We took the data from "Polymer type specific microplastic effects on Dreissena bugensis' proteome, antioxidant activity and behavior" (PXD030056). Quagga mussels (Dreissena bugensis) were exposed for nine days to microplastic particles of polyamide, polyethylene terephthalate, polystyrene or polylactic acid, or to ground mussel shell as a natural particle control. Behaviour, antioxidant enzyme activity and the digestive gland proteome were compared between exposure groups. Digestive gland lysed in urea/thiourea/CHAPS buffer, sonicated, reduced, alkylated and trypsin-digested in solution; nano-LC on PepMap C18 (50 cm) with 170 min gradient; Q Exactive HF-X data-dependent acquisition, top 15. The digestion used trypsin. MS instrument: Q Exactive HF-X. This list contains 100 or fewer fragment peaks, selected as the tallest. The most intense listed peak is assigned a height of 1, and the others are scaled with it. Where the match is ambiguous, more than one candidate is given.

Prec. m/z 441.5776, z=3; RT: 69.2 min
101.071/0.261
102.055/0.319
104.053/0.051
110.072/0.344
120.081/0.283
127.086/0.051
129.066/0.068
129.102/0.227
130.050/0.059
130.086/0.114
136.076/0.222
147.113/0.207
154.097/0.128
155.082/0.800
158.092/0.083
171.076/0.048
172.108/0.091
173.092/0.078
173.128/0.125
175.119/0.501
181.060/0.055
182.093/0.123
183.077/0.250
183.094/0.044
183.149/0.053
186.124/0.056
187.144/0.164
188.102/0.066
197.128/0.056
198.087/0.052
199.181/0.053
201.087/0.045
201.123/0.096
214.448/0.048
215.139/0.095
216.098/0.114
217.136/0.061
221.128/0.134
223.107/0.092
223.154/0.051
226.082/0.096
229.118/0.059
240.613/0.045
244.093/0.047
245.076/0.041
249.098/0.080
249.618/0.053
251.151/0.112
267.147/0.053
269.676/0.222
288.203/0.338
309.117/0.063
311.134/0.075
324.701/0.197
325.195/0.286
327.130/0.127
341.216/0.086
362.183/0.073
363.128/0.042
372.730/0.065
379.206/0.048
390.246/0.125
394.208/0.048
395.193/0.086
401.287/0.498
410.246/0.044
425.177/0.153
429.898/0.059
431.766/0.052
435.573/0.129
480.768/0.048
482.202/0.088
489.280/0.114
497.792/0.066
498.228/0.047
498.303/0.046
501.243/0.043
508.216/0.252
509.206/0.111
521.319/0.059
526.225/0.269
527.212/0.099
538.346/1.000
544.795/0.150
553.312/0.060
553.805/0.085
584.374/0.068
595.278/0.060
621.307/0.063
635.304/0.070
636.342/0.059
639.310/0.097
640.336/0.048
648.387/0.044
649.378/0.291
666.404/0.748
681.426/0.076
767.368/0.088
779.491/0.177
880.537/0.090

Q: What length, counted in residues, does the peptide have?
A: A total of 11 residues.

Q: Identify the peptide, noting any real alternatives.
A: QAENTLQHLLR
Reliability: confident

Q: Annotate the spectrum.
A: 101.071 = a1+, 102.055 = Imm-E, 110.072 = Imm-H, 158.092 = y1-NH3+, 172.108 = a2+, 173.092 = int. AE-CO, 175.119 = y1+, 182.093 = b2-H2O+, 183.077 = b2-NH3+, 187.144 = int. TL-CO, 188.102 = int. NT-CO, 197.128 = int. TL-H2O, 198.087 = int. NT-H2O, 201.087 = int. AE, 215.139 = int. TL, 216.098 = int. NT, 223.154 = int. HL-CO, 226.082 = int. EN-H2O, 244.093 = int. EN, 251.151 = int. HL, 269.676 = y4++, 288.203 = y2+, 311.134 = b3-H2O+, 325.195 = y5-NH3++, 379.206 = int. LQH, 390.246 = y6++, 401.287 = y3+, 425.177 = b4-H2O+, 431.766 = y7-H2O++, 435.573 = prec-H2O+++, 489.280 = y8-NH3++, 497.792 = y8++, 521.319 = y4-NH3+, 526.225 = b5-H2O+, 527.212 = b5-NH3+, 538.346 = y4+, 553.312 = y9-H2O++, 553.805 = y9-NH3++, 639.310 = b6-H2O+, 649.378 = y5-NH3+, 666.404 = y5+, 767.368 = b7-H2O+, 779.491 = y6+, 880.537 = y7+

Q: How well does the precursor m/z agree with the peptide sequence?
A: m/z calculated: 441.5774. Resulting error: +0.5 ppm.

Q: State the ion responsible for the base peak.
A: m/z 538.346 is y4+: the last 4 residues (HLLR), charge 1+.

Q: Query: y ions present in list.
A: y1, y2, y3, y4, y5, y6, y7 and y8.

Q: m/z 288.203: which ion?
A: m/z 288.203, ion y2+, the last 2 residues (LR), charge 1+.